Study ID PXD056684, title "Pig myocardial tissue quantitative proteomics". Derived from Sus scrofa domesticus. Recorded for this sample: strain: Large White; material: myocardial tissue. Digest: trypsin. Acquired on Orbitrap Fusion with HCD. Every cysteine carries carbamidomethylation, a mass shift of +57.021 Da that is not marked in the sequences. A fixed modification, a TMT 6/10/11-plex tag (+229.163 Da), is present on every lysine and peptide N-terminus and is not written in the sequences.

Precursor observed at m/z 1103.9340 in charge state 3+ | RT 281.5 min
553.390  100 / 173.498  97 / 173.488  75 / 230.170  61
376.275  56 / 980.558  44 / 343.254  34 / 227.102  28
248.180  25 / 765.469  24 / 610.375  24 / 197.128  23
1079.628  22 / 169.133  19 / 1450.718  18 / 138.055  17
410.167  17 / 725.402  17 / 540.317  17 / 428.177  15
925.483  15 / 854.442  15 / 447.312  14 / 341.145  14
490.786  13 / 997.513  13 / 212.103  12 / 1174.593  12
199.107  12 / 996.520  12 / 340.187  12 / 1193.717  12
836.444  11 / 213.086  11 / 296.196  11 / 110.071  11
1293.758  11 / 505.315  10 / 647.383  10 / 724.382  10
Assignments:
169.133	PV-CO internal
197.128	PV internal
199.107	PE-CO internal
212.103	NP internal
213.086	PD internal
227.102	PE internal
230.170	whole tag
340.187	PEL internal
341.145	NPE internal
343.254	b1
376.275	y1
428.177	PDSQ internal
447.312	y2
553.390	b3
610.375	y3
725.402	y4
765.469	b5
854.442	y5
925.483	y6
980.558	b7
996.520	y7
1079.628	b8
1293.758	b10
1450.718	y11
What it could be:
1) LPIPDSQVITINPELPVEEAAEDYAK (prob. 99%)
Monoisotopic mass: 3308.7797 Da
Explained intensity: 63%
Bonds covered: 14 of 25
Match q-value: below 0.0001
Observed mass: 3308.780 Da